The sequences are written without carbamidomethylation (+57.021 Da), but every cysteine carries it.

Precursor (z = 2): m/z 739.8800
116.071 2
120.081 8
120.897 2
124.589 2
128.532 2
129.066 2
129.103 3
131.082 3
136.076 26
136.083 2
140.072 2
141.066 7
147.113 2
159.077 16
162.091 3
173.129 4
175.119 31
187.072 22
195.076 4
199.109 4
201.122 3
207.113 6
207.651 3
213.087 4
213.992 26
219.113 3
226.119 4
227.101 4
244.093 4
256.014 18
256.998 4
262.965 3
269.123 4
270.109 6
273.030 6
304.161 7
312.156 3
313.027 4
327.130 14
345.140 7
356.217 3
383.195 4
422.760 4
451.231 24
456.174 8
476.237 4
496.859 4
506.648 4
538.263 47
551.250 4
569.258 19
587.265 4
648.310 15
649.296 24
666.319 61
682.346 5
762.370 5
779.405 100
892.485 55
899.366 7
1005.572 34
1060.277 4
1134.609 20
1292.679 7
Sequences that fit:
#1 N[Deamidated]AGTELLLQSFER: 0.99
Molecular formula: C64H103N17O23
Monoisotopic mass: 1477.7413 Da
Mass error: +2.8 ppm
Bonds covered: 11 of 12
Order not fixed by the main ion series: N1-A2
Labelled peaks: [(120.081, "imm. F"), (129.066, "internal AG"), (159.077, "a2"), (175.119, "y1"), (187.072, "b2"), (244.093, "b3"), (304.161, "y2"), (327.130, "b4-H2O"), (345.140, "b4"), (356.217, "internal ELL"), (451.231, "y3"), (456.174, "b5-H2O"), (538.263, "y4"), (569.258, "b6-H2O"), (587.265, "b6"), (648.310, "y5-H2O"), (649.296, "y5-NH3"), (666.319, "y5"), (682.346, "b7-H2O"), (762.370, "y6-NH3"), (779.405, "y6"), (892.485, "y7"), (1005.572, "y8"), (1134.609, "y9"), (1292.679, "y11")]

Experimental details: Derived from Homo sapiens. Fragmentation used: HCD.